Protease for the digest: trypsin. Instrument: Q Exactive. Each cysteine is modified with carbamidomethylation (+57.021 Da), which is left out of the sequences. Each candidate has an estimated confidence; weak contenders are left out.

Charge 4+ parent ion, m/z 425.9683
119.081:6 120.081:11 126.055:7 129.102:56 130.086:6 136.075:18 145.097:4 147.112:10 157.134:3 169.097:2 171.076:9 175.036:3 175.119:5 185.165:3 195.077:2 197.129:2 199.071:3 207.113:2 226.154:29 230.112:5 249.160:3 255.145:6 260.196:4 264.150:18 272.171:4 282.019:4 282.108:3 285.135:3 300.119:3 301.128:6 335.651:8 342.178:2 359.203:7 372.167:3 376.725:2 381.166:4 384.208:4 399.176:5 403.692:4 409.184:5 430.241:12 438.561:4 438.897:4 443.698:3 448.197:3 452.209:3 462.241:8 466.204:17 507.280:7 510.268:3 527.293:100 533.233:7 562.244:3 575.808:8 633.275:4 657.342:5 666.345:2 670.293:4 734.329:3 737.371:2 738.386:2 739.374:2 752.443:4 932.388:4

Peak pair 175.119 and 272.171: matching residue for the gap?
The gap equals 97.052 and corresponds to proline (P), which has a residue mass of 97.053.

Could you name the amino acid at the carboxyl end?
R (arginine).

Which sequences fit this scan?
  QSTAYHFNPKPASPR - 0.99

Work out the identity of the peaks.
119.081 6 none
120.081 11 immonium F
126.055 7 none
129.102 56 none
130.086 6 none
136.075 18 immonium Y
145.097 4 none
147.112 10 none
157.134 3 none
169.097 2 internal PA
171.076 9 none
175.036 3 none
175.119 5 y1
185.165 3 none
195.077 2 none
197.129 2 none
199.071 3 b2-NH3
207.113 2 y4-NH3++
226.154 29 internal PK
230.112 5 none
249.160 3 none
255.145 6 y2-NH3
260.196 4 none
264.150 18 y5++
272.171 4 y2
282.019 4 none
282.108 3 none
285.135 3 internal HF
300.119 3 b3-NH3
301.128 6 internal YH
335.651 8 b6-H2O++
342.178 2 y3-NH3
359.203 7 y3
372.167 3 internal AYH
376.725 2 y7++
381.166 4 none
384.208 4 y10+++
399.176 5 internal HFN
403.692 4 none
409.184 5 b7-H2O++
430.241 12 y4
438.561 4 y11+++
438.897 4 y11+++ M+1
443.698 3 none
448.197 3 internal YHF
452.209 3 none
462.241 8 y12+++
466.204 17 b8-H2O++
507.280 7 y9++
510.268 3 y5-NH3
527.293 100 y5
533.233 7 b5-H2O
562.244 3 internal YHFN
575.808 8 y10++
633.275 4 none
657.342 5 y11++
666.345 2 none
670.293 4 b6-H2O
734.329 3 none
737.371 2 none
738.386 2 none
739.374 2 none
752.443 4 y7
932.388 4 b8-NH3

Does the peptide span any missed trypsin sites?
None.